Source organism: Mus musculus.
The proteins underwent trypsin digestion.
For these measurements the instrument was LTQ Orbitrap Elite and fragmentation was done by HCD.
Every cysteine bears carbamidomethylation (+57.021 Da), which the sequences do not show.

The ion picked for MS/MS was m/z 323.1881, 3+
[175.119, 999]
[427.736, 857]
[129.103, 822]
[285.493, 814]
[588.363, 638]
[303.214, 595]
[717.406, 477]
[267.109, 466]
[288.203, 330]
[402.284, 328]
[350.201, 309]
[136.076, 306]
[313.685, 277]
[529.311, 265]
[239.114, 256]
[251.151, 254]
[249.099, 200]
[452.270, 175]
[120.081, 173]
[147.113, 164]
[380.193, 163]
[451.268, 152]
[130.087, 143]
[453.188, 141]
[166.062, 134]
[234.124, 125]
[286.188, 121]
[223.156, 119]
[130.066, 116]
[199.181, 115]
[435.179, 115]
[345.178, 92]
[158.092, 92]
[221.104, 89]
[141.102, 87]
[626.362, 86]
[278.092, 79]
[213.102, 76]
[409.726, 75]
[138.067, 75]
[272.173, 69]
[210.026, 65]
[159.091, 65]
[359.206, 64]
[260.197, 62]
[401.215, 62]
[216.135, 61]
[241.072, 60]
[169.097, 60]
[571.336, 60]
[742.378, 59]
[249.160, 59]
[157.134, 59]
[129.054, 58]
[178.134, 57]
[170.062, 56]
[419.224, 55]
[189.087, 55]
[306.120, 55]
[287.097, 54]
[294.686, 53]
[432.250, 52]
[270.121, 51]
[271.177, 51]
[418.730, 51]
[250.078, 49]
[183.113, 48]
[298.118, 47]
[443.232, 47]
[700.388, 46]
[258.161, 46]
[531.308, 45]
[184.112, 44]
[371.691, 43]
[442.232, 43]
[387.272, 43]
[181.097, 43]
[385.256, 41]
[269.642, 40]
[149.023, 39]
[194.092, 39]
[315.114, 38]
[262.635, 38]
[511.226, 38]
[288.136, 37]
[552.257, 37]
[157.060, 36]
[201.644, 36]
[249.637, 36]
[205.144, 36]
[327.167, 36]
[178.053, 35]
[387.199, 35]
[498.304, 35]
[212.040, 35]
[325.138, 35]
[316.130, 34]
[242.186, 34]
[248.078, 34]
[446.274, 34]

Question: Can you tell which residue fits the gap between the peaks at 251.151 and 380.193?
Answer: Peak-to-peak difference 129.042; matches glutamate (E), residue mass 129.043.

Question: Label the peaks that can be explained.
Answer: 175.119 -> y1; 303.214 -> y2; 402.284 -> y3; 201.644 -> y3++; 588.363 -> y4; 294.686 -> y4++; 717.406 -> y5; 359.206 -> y5++; 427.736 -> y6++; 285.493 -> y6+++; 251.151 -> b2; 380.193 -> b3; 158.092 -> y1-NH3; 286.188 -> y2-NH3; 385.256 -> y3-NH3; 571.336 -> y4-NH3; 350.201 -> y5-H2O++; 418.730 -> y6-H2O++; 419.224 -> y6-NH3++; 223.156 -> a2; 435.179 -> internal HEW-H2O; 453.188 -> internal HEW; 552.257 -> internal HEWV; 159.091 -> Imm-W

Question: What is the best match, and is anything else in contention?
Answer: LHEWVKR, 99%